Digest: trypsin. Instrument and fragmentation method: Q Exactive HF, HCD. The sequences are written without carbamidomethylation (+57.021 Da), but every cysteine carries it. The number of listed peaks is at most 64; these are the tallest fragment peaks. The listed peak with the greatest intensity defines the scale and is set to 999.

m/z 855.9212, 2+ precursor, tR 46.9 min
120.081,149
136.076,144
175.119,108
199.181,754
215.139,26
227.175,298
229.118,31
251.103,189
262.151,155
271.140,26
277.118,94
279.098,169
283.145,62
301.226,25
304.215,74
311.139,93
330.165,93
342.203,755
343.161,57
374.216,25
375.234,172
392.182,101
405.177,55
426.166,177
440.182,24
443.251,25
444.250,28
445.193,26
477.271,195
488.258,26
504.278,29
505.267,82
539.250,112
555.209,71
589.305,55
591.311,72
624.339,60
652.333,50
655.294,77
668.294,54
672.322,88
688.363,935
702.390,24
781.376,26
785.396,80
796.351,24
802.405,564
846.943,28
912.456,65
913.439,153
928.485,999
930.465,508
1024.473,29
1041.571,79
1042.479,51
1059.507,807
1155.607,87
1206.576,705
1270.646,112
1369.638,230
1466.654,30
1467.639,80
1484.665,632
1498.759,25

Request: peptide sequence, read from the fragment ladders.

The precursor appears at m/z 855.9212 with charge 2+; its neutral mass is 1709.828 Da.

Beginning at water plus a proton (19.018), read the y ions from the C-terminus:
y1 175.119: +156.101 = R
y2 262.151: +87.032 = S
y3 375.234: +113.083 = L/I
y4 504.278: +129.044 = E
y5 591.311: +87.033 = S
y6 688.363: +97.052 = P
y7 802.405: +114.042 = N
y8 930.465: +128.060 = Q
y9 1059.507: +129.042 = E
y10 1206.576: +147.069 = F
y11 1369.638: +163.062 = Y
y12 1484.665: +115.027 = D
Going from the last y ion to the whole peptide (MH+): 226.17 = perhaps L/I + L/I

We read the b series from the N-terminus, starting from a proton (1.007):
b2 227.175: +226.168 = perhaps L/I + L/I
b3 342.203: +115.028 = D
b4 505.267: +163.064 = Y
b5 652.333: +147.066 = F
b6 781.376: +129.043 = E

Reading, N- to C-terminus: [gap 226.168]DYFEQNPSELSR (unresolved stretches are given as masses). Each L may be isoleucine.

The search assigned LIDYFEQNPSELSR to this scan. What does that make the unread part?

- LI: calculated 226.168, observed 226.168
Whole peptide: calculated 1709.826 Da, measured 1709.828.

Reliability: 99%
Fragment assignments: 120.081 Imm-F; 136.076 Imm-Y; 175.119 y1; 199.181 a2; 227.175 b2; 229.118 internal ID; 251.103 internal DY-28; 262.151 y2; 277.118 internal FE; 279.098 internal DY; 283.145 internal YF-28; 311.139 internal YF; 330.165 internal SEL; 342.203 b3; 375.234 y3; 392.182 internal IDY; 405.177 internal FEQ; 426.166 internal DYF; 440.182 internal YFE; 477.271 a4; 504.278 y4; 505.267 b4; 539.250 internal IDYF; 555.209 internal DYFE; 591.311 y5; 624.339 a5; 652.333 b5; 688.363 y6; 781.376 b6; 802.405 y7; 912.456 y8-18; 913.439 y8-17; 930.465 y8; 1042.479 y9-17; 1059.507 y9; 1206.576 y10; 1369.638 y11; 1466.654 y12-18; 1467.639 y12-17; 1484.665 y12